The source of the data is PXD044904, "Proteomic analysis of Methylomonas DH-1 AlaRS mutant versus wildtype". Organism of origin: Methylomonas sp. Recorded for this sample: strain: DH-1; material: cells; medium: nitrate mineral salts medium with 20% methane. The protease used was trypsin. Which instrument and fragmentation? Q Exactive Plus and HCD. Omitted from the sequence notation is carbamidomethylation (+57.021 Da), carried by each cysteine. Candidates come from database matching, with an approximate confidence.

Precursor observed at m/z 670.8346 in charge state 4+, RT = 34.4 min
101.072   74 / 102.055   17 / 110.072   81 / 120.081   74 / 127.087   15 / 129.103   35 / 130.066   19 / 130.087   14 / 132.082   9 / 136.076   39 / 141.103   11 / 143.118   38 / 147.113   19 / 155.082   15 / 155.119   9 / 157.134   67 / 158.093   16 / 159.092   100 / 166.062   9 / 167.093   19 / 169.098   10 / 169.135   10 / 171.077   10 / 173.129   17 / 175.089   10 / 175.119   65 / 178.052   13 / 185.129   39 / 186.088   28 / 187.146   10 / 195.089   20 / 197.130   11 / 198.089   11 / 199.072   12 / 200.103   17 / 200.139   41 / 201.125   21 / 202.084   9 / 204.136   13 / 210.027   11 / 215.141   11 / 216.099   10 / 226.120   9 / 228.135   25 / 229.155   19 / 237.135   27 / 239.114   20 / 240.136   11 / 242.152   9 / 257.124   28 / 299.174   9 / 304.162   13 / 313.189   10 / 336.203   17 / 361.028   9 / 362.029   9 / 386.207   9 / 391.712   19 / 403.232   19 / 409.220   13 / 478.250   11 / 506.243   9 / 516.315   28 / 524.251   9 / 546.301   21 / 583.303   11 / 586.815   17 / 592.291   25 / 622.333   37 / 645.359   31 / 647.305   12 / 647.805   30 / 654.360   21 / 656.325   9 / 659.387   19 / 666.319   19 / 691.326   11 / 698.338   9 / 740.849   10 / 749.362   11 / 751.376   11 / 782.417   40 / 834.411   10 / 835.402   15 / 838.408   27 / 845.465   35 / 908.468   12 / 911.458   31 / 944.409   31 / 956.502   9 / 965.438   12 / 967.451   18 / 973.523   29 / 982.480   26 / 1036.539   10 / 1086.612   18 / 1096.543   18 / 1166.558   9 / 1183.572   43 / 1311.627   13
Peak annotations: 175.119 y1 | 304.162 y2 | 403.232 y3 | 516.315 y4 | 645.359 y5 | 782.417 y6 | 391.712 y6^2 | 911.458 y7 | 1096.543 y9 | 1183.572 y10 | 592.291 y10^2 | 1311.627 y11 | 656.325 y11^2 | 749.362 y12^2 | 185.129 b2 | 313.189 b3 | 1036.539 b10 | 158.093 y1-17 | 386.207 y3-17 | 1166.558 y10-17 | 647.305 y11-18^2 | 647.805 y11-17^2 | 740.849 y12-17^2 | 583.303 b11-18^2 | 157.134 a2 | 167.093 int GH-28 | 173.129 int SL-28 | 186.088 int NA | 187.146 int TL-28 | 195.089 int GH | 197.130 int TL-18 | 198.089 int QS-18 | 200.103 int AQ | 201.125 int SL | 202.084 int SN | 215.141 int TL | 216.099 int QS | 239.114 int HT | 409.220 int LGHT | 101.072 Q immonium | 102.055 E immonium | 110.072 H immonium | 120.081 F immonium | 159.092 W immonium
Putative IDs: {"LAQSLGHTLDFWQSNAEHEIVER": "99%"}
Theoretical neutral mass: 2679.3041 Da
Precursor mass error: +1.9 ppm
Cleavages seen: 14 of 22
Neutral mass: 2679.309 Da
Residues the ladder does not order: L1-A2, S4-D10, N15-A16